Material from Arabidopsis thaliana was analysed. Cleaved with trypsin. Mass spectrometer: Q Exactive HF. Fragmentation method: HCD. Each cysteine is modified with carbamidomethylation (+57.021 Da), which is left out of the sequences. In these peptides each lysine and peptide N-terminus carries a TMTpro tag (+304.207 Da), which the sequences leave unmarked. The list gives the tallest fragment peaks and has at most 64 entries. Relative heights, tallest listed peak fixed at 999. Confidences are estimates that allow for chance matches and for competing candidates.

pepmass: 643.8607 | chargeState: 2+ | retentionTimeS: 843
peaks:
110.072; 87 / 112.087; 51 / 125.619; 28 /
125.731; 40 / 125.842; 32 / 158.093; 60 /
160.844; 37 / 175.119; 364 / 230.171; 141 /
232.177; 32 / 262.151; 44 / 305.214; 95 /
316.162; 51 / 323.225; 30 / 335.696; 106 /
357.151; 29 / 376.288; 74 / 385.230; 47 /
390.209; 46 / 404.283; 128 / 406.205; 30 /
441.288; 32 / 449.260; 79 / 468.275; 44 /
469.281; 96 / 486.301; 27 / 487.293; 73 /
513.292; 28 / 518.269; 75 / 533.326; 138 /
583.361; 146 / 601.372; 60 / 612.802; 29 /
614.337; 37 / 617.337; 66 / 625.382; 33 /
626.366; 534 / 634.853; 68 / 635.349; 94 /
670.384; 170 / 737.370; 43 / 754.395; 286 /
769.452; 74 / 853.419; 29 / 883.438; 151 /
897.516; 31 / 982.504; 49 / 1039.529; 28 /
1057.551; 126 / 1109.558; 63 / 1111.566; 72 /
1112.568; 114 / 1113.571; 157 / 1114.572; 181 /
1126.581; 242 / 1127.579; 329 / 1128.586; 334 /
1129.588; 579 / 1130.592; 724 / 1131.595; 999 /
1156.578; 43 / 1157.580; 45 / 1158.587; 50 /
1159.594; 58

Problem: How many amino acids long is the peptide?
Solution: Residue count: 8.

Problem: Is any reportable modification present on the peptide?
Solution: Negative.

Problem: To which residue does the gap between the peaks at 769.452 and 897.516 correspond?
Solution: The residue matching the gap of 128.064 is glutamine (Q), residue mass 128.059.

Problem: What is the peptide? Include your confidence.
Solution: VEHVQQSR
Match confidence: 0.99

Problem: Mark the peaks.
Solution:
175.12 y1
754.40 y6
670.38 b3
883.44 y7
533.33 b2
404.28 b1
305.21 whole tag
635.35 parent-NH3++
110.07 H immonium
449.26 b5++
518.27 y4
769.45 b4
376.29 a1
634.85 parent-H2O++
617.34 y5
158.09 y1-NH3
112.09 R-NH3 immonium
385.23 b4++
390.21 y3
262.15 y2
737.37 y6-NH3
897.52 b5
513.29 b6++